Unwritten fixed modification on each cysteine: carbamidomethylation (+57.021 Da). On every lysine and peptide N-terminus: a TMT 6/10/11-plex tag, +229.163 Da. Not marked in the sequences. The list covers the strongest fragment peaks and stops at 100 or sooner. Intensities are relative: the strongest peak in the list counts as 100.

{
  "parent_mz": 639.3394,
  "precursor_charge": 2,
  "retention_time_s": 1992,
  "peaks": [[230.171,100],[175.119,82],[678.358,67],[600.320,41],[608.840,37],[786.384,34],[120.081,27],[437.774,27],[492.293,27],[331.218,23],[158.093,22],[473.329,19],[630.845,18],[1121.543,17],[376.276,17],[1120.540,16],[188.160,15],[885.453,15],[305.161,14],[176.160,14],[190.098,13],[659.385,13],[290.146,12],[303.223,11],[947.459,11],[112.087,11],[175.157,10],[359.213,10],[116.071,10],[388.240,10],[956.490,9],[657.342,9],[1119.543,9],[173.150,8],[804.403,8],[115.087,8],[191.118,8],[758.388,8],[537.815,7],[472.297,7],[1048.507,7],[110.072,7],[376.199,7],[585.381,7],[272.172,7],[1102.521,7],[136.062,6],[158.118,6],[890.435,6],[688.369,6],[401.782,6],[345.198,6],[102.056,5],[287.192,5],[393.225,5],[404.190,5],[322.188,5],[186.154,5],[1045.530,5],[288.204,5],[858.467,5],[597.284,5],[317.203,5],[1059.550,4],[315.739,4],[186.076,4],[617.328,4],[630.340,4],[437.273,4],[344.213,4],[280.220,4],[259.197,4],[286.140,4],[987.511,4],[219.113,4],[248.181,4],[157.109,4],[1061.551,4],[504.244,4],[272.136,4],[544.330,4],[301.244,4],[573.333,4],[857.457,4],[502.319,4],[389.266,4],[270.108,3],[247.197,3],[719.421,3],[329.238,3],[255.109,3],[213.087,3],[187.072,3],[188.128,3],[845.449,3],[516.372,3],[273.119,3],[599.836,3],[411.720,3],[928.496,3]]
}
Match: TGPDGEVAFR (prob. 0.99)
Modifications: only the fixed ones; Monoisotopic mass: 1276.6615 Da; Error: +2.2 ppm; From protein: Immunoglobulin-like and fibronectin type III domain-containing protein 1 (Igfn1, Q3KNY0); Location: 1379-1388; Organism: Mus musculus; Observed mass: 1276.664 Da; Order not fixed by the main ion series: P3-D4
Fragment matches:
102.056 → E immonium
112.087 → R-NH3 immonium
120.081 → F immonium
157.109 → y1-H2O
158.093 → y1-NH3
175.119 → y1
230.171 → cleaved tag
270.108 → internal-GPD
286.140 → internal-GEV
303.223 → a1
305.161 → y2-NH3
322.188 → y2
331.218 → b1
376.199 → y3-NH3
388.240 → b2
393.225 → y3
492.293 → y4
600.320 → b4
657.342 → b5
678.358 → y6
758.388 → a6
786.384 → b6
857.457 → a7
885.453 → b7
890.435 → y8
928.496 → a8
947.459 → y9
956.490 → b8

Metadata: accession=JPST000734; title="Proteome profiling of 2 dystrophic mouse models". Sample source (organism): Mus musculus. Recorded for this sample: strain: C57BL/6 background; material: tibialis anterior muscle; health: mixed: healthy and Duchenne muscular dystrophy models; time: 16 weeks of age; multiplexed genotypes: wild type, mdx, mdx52 (3 mice each); fraction: IEF fraction 33. Proteins were subjected to digestion with trypsin. Setup: Q Exactive, HCD.